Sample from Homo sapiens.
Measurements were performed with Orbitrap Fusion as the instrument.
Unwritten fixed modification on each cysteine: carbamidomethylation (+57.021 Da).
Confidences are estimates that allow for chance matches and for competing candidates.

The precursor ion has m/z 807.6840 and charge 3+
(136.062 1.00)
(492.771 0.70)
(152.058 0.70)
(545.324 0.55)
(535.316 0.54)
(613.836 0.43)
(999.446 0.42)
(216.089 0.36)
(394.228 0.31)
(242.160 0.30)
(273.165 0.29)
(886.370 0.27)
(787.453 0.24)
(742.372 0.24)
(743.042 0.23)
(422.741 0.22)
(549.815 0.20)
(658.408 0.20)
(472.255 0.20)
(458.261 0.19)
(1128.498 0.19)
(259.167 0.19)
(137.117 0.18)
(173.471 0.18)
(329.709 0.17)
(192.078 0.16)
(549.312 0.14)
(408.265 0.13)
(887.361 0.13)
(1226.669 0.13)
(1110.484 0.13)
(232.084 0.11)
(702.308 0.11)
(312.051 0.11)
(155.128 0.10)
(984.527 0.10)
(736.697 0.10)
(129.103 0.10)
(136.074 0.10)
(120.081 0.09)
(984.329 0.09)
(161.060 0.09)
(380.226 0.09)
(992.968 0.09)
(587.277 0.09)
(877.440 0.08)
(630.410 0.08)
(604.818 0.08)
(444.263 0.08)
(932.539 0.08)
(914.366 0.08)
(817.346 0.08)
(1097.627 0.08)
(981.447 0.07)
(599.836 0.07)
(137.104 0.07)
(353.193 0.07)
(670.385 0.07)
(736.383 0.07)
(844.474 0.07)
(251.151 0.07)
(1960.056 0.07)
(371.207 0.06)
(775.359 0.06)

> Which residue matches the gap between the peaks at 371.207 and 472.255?
Peak-to-peak difference 101.048; matches threonine (T), residue mass 101.048.

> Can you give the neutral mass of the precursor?
(m/z − 1.00728) × 3 = 2420.030 Da.

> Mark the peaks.
137.12 → y(1)-H2O+
155.13 → y(1)+
242.16 → y(2)+
251.15 → internal LH
273.17 → b(4)++
329.71 → b(5)++
353.19 → y(3)-H2O+
371.21 → y(3)+
394.23 → b(6)++
408.27 → b(3)+
422.74 → b(7)++
458.26 → b(8)++
472.26 → y(4)+
492.77 → b(9)-H3PO4++
545.32 → b(4)+
549.31 → b(10)-H3PO4++
587.28 → y(5)+
613.84 → b(11)-H3PO4++
630.41 → a(5)+
658.41 → b(5)+
670.39 → b(12)-H3PO4++
702.31 → y(6)+
787.45 → b(6)+
817.35 → y(7)+
844.47 → b(7)+
886.37 → y(8)-H3PO4+
887.36 → y(8)-H3PO4+ iso1
984.33 → y(8)+
984.53 → b(9)-H3PO4+
999.45 → y(9)-H3PO4+
1097.63 → b(10)-H3PO4+
1128.50 → y(10)-H3PO4+
1226.67 → b(11)-H3PO4+

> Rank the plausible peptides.
R(+10.01)QLHLEGAS(+79.97)LELS(+79.97)DDDTESK(+8.01)
Confidence in the match: 0.99

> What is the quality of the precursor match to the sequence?
m/z (calc) = 807.6828; error = +1.5 ppm.